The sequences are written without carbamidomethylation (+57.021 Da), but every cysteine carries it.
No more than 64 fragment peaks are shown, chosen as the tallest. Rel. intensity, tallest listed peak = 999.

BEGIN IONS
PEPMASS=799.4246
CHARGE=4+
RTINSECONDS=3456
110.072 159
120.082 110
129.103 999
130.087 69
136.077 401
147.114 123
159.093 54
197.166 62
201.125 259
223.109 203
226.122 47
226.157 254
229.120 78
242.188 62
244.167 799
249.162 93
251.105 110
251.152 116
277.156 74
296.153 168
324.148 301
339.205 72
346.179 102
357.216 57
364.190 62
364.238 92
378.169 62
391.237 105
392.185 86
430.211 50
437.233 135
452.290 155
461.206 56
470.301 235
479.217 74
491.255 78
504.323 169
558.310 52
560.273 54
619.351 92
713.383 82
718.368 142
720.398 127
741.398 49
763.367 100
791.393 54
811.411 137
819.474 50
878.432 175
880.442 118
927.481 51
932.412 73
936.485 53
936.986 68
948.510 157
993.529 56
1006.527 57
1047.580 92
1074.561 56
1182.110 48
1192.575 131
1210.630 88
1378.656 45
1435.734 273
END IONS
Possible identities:
- DLKLSYLDVYLIHWPQGFKSGDDLFPK (0.99)
Modifications: none
Molecular formula: C153H224N34O41
Monoisotopic mass: 3193.6488 Da
Backbone bonds with an ion: 17 of 26
Species: Homo sapiens
Measured neutral mass: 3193.669 Da
Order not shown by the fragments: D1-L2, S5-Y6, L7-D8, Y10-L11, I12-H13, P15-F18, G21-D22
Peak annotations:
147.114	y1
244.167	y2
391.237	y3
504.323	y4
619.351	y5
791.393	y7
878.432	y8
1006.527	y9
1435.734	y13
718.368	y13^2+
811.411	y14^2+
936.485	y16^2+
1074.561	y18^2+
229.120	b2
357.216	b3
470.301	b4
720.398	b6
948.510	b8
1047.580	b9
129.103	y1-H2O
130.087	y1-NH3
226.157	y2-H2O
927.481	y16-H2O^2+
339.205	b3-H2O
452.290	b4-H2O
201.125	a2
223.109	int. SY-CO
226.122	int. PQ
242.188	int. LK
249.162	int. YL-CO
251.105	int. SY
251.152	int. IH
277.156	int. YL
296.153	int. HW-CO
324.148	int. HW
346.179	int. LSY-H2O
364.190	int. LSY
364.238	int. LIH
378.169	int. DVY
392.185	int. YLD
430.211	int. PQGF
437.233	int. IHW
479.217	int. SYLD
491.255	int. YLDV
558.310	int. PQGFK
110.072	immonium H
120.082	immonium F
136.077	immonium Y
159.093	immonium W
936.986	y16^2+ M+1

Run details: Sample origin: Homo sapiens. Proteolysis was carried out with trypsin. Fragmentation type: HCD.